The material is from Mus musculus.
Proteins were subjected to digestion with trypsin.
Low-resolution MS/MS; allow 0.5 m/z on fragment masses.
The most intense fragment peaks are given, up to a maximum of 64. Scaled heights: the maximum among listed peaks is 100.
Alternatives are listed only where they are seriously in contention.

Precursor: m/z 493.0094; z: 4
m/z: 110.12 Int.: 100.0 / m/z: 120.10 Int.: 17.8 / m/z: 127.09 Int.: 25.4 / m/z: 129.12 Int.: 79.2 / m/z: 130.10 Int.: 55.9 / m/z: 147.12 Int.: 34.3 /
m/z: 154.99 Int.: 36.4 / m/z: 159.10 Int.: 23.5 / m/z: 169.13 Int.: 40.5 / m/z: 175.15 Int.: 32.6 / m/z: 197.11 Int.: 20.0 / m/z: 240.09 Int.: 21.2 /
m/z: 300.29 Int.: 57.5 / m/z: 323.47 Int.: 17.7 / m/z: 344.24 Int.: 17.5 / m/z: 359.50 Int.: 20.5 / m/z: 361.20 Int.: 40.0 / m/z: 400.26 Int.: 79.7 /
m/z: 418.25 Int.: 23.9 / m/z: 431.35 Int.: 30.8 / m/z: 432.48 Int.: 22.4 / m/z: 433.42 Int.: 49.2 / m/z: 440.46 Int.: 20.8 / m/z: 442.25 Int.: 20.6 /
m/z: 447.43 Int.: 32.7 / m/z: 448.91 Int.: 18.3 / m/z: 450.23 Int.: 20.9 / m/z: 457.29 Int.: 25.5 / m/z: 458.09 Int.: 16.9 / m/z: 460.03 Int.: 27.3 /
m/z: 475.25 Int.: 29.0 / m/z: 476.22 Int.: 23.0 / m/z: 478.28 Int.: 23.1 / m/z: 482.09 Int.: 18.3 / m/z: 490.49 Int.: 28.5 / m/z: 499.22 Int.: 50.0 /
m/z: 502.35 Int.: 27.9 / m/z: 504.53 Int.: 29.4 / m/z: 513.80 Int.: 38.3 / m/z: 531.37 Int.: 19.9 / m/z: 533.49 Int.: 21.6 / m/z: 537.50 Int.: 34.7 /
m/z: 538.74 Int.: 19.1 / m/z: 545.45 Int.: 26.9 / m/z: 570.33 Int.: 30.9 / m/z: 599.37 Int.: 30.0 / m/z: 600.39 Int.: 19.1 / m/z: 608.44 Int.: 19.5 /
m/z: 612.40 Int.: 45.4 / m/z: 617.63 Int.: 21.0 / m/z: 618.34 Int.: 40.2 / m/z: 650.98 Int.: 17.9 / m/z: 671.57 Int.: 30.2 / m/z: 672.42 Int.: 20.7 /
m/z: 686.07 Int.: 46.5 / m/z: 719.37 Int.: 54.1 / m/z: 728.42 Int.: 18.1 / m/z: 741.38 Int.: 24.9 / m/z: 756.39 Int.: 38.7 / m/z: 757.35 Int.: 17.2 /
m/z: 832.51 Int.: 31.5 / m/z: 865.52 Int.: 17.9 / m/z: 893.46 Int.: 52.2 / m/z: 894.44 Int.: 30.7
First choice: DANRLWHPVGSHPAAAAAK
Estimated probability: 99%
Elemental formula: C87H133N29O24
Calculated mass: 1968.0078 Da
Bond coverage: 12 of 18
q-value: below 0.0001
Organism: Mus musculus
Neutral mass: 1968.008 Da
Stretches of unproven order: D1-R4, G10-S11
Peak identities:
ion	m/z
y1	147.12
y5	431.35
y6	502.35
y7	599.37
y7^2	300.29
y11^2	490.49
b4	457.29
b5	570.33
b6	756.39
b7	893.46
b7^2	447.43
b9^2	545.45
b11^2	617.63
b12^2	686.07
b14^3	513.80
b15^3	537.50
y1-H2O	129.12
b2-H2O	169.13
a6	728.42
b11-H2O^2 or b18^3	608.44
immonium H	110.12
immonium W	159.10
b6 13C	757.35
b7 13C	894.44